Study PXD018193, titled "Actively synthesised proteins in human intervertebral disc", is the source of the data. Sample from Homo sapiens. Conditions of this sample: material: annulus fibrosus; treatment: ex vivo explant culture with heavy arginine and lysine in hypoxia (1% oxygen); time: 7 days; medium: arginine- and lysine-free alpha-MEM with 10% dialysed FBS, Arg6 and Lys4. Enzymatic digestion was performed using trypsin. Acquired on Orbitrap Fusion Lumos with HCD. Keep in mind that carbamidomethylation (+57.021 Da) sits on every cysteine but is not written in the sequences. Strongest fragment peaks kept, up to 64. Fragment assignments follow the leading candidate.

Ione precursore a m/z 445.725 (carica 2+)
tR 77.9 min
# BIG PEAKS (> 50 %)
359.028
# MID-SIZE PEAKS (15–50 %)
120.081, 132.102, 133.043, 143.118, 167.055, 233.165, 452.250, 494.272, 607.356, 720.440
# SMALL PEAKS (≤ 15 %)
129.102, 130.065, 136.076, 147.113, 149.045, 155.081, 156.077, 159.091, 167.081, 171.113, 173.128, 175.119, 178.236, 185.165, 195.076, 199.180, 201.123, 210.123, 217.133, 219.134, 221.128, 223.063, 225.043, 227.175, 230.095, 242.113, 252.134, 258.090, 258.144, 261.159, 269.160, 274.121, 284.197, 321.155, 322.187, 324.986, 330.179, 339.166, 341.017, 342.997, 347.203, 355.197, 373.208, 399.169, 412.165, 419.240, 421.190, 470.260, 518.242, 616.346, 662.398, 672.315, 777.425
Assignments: 120.081 (imm(F)), 132.102 (y1), 133.043 (imm(C(cam))), 201.123 (y2-H2O), 219.134 (y2), 233.165 (a2), 242.113 (internal-PGS), 252.134 (internal-PPG), 258.144 (y3-H2O), 261.159 (b2), 339.166 (internal-PPGS), 355.197 (y4-H2O), 373.208 (y4), 412.165 (internal-CPPG), 421.190 (b3), 452.250 (y5-H2O), 470.260 (y5), 518.242 (b4), 672.315 (b6)
First choice: FLCPPGSL, 0.95
Theoretical neutral mass: 889.4368 Da
Measured neutral mass: 889.435 Da